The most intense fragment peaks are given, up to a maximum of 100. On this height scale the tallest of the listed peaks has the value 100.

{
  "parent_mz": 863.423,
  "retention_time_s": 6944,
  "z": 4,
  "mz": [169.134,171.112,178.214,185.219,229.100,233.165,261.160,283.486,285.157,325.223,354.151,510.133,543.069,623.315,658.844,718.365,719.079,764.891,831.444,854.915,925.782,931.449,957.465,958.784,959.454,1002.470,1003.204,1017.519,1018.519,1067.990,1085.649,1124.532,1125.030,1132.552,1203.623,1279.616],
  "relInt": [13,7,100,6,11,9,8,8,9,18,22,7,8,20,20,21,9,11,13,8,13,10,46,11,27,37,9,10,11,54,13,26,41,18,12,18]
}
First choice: C(+39.99)LPVKPPENGKIMSGAMEPDREYYFGQVVR
Probability: 0.35
Other possibilities: another sequence or form [0.65]
Observed mass: 3449.663 Da
Peak labels: a_2 (229.100), GQV internal (285.157), PVK internal (325.223), b_3 (354.151), PPENGK internal (623.315), b_12^2 (658.844), y_12^2 (764.891), y_25^3 (957.465), y_17^2 (1002.470), b_9 (1018.519), b_20^2 (1067.990), y_19^2 (1124.532), y_19^2 isotope (1125.030), b_11 (1203.623)

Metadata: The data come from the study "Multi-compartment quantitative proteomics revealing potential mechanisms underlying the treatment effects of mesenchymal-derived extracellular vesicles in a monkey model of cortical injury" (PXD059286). Organism(s): Macaca mulatta. The sample: material: depleted plasma; health: cortical injury of primary motor cortex; time: 14 days after injury (before second infusion). For digestion, trypsin was used. Spectra from Orbitrap Fusion Lumos, fragmentation method HCD.